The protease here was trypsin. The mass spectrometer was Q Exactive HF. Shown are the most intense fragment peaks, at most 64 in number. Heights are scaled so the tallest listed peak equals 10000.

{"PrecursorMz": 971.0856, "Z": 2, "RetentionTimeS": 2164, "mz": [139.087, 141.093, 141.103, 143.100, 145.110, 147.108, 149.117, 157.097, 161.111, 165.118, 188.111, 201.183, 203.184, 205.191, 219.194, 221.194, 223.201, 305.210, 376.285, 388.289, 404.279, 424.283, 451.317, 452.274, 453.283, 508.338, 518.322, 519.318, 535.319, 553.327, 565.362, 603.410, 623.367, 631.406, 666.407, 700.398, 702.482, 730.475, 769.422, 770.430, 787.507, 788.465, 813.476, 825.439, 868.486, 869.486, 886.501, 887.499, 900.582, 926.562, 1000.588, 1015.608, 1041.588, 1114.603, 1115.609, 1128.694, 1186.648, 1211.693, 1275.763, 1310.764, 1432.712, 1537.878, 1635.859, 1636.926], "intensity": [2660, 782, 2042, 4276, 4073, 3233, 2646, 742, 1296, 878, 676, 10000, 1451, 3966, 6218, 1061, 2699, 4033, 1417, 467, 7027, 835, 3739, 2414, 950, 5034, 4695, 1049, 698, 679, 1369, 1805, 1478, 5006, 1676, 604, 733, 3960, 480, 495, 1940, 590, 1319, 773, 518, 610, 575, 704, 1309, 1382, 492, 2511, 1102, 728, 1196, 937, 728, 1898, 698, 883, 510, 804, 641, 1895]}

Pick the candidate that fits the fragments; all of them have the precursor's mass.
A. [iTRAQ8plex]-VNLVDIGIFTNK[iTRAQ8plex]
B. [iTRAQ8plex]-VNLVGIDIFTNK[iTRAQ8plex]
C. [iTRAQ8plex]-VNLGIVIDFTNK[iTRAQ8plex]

B = [iTRAQ8plex]-VNLVGIDIFTNK[iTRAQ8plex]. Matched b and y ions stand at 15 for A, 18 for B and 13 for C.

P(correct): 99%
Identified fragments:
- 404.279: b1+
- 631.406: b3+
- 518.322: b2+
- 305.210: whole tag
- 730.475: b4+
- 451.317: y1+
- 1015.608: b7+
- 787.507: b5+
- 1211.693: y8+
- 603.410: a3+
- 666.407: y3+
- 376.285: a1+
- 926.562: y5+
- 565.362: y2+
- 813.476: y4+
- 900.582: b6+
- 1041.588: y6+
- 1128.694: b8+
- 1310.764: y9+
- 1537.878: y11+
- 702.482: a4+
- 1275.763: b9+